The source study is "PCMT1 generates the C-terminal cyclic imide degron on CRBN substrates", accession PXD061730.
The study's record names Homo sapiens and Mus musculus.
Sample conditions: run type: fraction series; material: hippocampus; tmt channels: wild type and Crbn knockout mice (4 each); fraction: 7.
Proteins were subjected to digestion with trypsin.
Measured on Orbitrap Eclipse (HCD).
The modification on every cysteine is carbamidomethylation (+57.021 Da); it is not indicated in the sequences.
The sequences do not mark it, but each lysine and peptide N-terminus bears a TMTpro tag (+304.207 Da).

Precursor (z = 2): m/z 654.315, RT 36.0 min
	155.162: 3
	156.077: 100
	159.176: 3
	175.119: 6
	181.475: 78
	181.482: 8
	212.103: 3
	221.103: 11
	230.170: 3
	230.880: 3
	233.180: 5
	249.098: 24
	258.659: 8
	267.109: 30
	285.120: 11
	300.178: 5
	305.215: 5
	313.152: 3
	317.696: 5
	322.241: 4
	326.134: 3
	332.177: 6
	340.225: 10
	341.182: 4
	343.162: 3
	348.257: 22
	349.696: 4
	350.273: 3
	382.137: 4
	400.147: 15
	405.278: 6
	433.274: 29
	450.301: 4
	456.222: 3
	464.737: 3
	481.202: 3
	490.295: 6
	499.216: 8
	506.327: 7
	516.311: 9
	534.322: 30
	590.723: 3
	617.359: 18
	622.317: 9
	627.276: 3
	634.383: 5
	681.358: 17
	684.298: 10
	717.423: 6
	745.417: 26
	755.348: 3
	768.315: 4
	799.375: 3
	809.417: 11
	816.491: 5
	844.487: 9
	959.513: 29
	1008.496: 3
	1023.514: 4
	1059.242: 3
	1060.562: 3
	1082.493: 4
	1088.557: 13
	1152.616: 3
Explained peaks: 156.077 -> y1, 267.109 -> y2-H2O, 285.120 -> y2, 305.215 -> intact tag, 343.162 -> QVD internal, 382.137 -> y3-H2O, 400.147 -> y3, 405.278 -> a1, 433.274 -> b1, 481.202 -> y4-H2O, 499.216 -> y4, 506.327 -> a2, 516.311 -> b2-H2O, 534.322 -> b2, 617.359 -> b3-CH4SO, 622.317 -> parent-CH4SO++, 627.276 -> y5, 681.358 -> b3, 745.417 -> b4-CH4SO, 809.417 -> b4, 844.487 -> b5-CH4SO, 959.513 -> b6-CH4SO, 1023.514 -> b6, 1088.557 -> b7-CH4SO
Peptide: QTM[Oxidation]QVDEH (99%)
PTMs: oxidation on M3
Intensity explained: 57%
Measured neutral mass: 1306.615 Da